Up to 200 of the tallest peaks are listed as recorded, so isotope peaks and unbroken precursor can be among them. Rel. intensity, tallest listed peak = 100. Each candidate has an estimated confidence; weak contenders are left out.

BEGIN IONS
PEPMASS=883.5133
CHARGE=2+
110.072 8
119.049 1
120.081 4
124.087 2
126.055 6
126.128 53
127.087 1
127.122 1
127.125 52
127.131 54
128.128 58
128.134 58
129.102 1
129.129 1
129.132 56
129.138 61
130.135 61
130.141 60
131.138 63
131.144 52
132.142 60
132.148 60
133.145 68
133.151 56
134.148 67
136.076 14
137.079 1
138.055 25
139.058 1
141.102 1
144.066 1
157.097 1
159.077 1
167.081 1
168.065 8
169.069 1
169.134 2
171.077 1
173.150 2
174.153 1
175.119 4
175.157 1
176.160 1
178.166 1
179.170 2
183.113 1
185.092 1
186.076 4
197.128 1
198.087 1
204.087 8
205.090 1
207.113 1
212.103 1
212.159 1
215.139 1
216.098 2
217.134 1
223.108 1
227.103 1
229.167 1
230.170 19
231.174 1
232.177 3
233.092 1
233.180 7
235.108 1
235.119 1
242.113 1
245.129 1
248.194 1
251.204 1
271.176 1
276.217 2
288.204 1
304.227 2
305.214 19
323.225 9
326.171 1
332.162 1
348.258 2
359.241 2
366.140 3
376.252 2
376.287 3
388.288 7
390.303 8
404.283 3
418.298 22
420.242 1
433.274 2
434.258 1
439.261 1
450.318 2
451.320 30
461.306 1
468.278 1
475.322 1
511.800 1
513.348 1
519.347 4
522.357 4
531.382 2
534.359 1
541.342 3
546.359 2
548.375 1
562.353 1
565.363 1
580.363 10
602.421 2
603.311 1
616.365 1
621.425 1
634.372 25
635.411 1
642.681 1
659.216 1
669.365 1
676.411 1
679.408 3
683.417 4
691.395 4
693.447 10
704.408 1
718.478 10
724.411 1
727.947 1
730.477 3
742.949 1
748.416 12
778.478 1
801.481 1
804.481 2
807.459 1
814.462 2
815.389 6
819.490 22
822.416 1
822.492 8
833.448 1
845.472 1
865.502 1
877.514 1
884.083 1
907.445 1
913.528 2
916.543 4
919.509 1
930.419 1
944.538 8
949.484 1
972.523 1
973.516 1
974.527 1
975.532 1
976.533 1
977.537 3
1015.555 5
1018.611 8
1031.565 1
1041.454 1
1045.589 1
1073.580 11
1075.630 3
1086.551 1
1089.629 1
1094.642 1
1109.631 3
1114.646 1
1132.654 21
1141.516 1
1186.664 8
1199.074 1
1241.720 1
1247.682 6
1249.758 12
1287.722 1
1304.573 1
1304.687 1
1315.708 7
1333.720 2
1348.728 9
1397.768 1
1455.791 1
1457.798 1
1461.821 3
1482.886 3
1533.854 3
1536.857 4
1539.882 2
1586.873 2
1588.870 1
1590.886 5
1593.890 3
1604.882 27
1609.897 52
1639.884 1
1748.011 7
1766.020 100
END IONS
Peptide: (+304.21)-LTN(+0.98)GGPVELEK(+304.21)
Conf.: 99%
Modifications: a TMTpro tag on the N-terminus, deamidation on N3 and a TMTpro tag on K11
Chemical formula: C66[13C]14H134N14[15N]4O25
Monoisotopic mass: 1765.0119 Da
Precursor mass error: +0.1 ppm
Matched intensity: 74%
Bond coverage: 10 of 10
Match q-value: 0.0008
Protein's organism: Python bivittatus
Observed mass: 1765.012 Da
Matched peaks: 451.320 y1 | 580.363 y2 | 693.447 y3 | 822.492 y4 | 1018.611 y6 | 1075.630 y7 | 1132.654 y8 | 1247.682 y9 | 1348.728 y10 | 418.298 b1 | 519.347 b2 | 634.372 b3 | 691.395 b4 | 748.416 b5 | 845.472 b6 | 944.538 b7 | 1073.580 b8 | 1186.664 b9 | 1315.708 b10 | 562.353 y2-H2O | 804.481 y4-H2O | 1114.646 y8-H2O | 616.365 b3-H2O | 390.303 a1 | 916.543 a7 | 1045.589 a8 | 1766.020 parent | 212.103 internal GGP | 326.171 internal PVE | 305.214 tag ion | 126.128 reporter ion | 127.122 reporter ion | 127.125 reporter ion | 127.131 reporter ion | 128.128 reporter ion | 128.134 reporter ion | 129.129 reporter ion | 129.132 reporter ion | 129.138 reporter ion | 130.135 reporter ion | 130.141 reporter ion | 131.138 reporter ion | 131.144 reporter ion | 132.142 reporter ion | 132.148 reporter ion | 133.145 reporter ion | 133.151 reporter ion | 134.148 reporter ion

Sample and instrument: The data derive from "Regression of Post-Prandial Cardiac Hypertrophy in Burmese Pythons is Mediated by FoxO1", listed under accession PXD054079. The biological source of the sample is Python bivittatus. Recorded for this sample: material: heart ventricle tissue; mixed: pooled feeding timepoints (TMT multiplex). The protease here was trypsin. Spectrometer: Q Exactive HF-X. Processing: isotope clusters collapsed and converted to charge 1; other peaks left as measured.